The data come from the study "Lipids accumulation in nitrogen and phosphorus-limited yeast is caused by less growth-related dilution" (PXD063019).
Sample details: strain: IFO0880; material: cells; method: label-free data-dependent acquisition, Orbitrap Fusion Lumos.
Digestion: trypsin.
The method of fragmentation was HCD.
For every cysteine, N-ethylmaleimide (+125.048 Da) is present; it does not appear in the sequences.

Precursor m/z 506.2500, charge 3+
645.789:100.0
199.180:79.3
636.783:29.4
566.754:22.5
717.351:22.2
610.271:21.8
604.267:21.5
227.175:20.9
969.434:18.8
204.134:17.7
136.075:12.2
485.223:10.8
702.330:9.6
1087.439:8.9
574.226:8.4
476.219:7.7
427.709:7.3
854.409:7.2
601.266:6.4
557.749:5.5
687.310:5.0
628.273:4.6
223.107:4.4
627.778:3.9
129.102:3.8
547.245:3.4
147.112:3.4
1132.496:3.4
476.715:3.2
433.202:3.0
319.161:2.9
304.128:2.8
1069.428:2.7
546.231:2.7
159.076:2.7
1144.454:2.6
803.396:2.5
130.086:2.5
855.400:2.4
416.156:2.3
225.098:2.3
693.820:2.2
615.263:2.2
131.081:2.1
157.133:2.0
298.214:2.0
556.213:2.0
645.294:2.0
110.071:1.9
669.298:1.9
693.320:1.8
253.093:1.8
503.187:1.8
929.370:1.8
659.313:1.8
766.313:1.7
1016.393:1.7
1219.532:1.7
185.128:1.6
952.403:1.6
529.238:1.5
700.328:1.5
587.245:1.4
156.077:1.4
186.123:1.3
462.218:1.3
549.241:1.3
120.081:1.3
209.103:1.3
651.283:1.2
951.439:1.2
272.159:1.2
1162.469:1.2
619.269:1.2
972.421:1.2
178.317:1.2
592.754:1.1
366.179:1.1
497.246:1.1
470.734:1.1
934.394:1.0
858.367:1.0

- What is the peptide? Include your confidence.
  LIASYN[Deamidated]HLGNNDGK (prob. 99%)

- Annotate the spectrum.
  imm. H = 110.071, y1-H2O = 129.102, y1-NH3 = 130.086, AS-CO internal = 131.081, imm. Y = 136.075, y1 = 147.112, IA-CO internal = 157.133, AS internal = 159.076, IA internal = 185.128, y2-H2O = 186.123, a2 = 199.180, y2 = 204.134, N[Deamidated]H-CO internal = 225.098, b2 = 227.175, N[Deamidated]H internal = 253.093, IAS internal = 272.159, b3 = 298.214, y3 = 319.161, N[Deamidated]HL internal = 366.179, YN[Deamidated]H internal = 416.156, y8²⁺ = 427.709, y4 = 433.202, y9-H2O²⁺ = 476.219, y9²⁺ = 485.223, SYN[Deamidated]H internal = 503.187, y5-H2O = 529.238, y5 = 547.245, y10-H2O²⁺ = 557.749, y10²⁺ = 566.754, y6-NH3 = 587.245, y11-H2O²⁺ = 601.266, y6 = 604.267, y11²⁺ = 610.271, y12-H2O²⁺ = 636.783, y12²⁺ = 645.789, y13-H2O²⁺ = 693.320, y13-NH3²⁺ = 693.820, y7-NH3 = 700.328, y13²⁺ = 702.330, y7 = 717.351, y8 = 854.409, y9-NH3 = 952.403, y9 = 969.434, y10 = 1132.496, y11 = 1219.532